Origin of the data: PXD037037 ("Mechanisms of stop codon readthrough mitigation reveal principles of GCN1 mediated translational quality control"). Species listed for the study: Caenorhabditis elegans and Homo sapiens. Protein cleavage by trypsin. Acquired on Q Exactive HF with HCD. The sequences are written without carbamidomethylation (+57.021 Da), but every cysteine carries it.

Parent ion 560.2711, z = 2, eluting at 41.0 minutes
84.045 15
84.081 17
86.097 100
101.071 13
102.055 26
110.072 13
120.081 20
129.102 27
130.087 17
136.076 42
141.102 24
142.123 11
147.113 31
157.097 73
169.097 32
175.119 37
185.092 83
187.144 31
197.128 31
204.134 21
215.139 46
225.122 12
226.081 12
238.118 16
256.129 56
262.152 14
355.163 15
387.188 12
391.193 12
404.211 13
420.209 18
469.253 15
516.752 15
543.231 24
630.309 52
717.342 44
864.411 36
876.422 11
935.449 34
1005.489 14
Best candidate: SPAFSPEQEK
Probability correct: 99%
Share of listed intensity explained: 59%; Bonds covered: 7 of 9; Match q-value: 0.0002; From protein: LIN-24 (Twenty-four) Like (lntl-1, H2KYP1); Location: 10-19; Residues whose order the peaks leave open: P6-E7, Q8-E9
Identified fragments:
84.045 15 imm E-H2O
84.081 17 imm K-NH3
86.097 100 unassigned
101.071 13 imm Q
102.055 26 imm E
110.072 13 unassigned
120.081 20 imm F
129.102 27 y1-H2O
130.087 17 y1-NH3
136.076 42 unassigned
141.102 24 int PA-CO
142.123 11 unassigned
147.113 31 y1
157.097 73 a2
169.097 32 int PA
175.119 37 unassigned
185.092 83 b2
187.144 31 unassigned
197.128 31 unassigned
204.134 21 unassigned
215.139 46 unassigned
225.122 12 unassigned
226.081 12 unassigned
238.118 16 b3-H2O
256.129 56 b3
262.152 14 unassigned
355.163 15 int PEQ
387.188 12 y3-NH3
391.193 12 unassigned
404.211 13 y3
420.209 18 unassigned
469.253 15 unassigned
516.752 15 y9++
543.231 24 unassigned
630.309 52 y5
717.342 44 y6
864.411 36 y7
876.422 11 unassigned
935.449 34 y8
1005.489 14 unassigned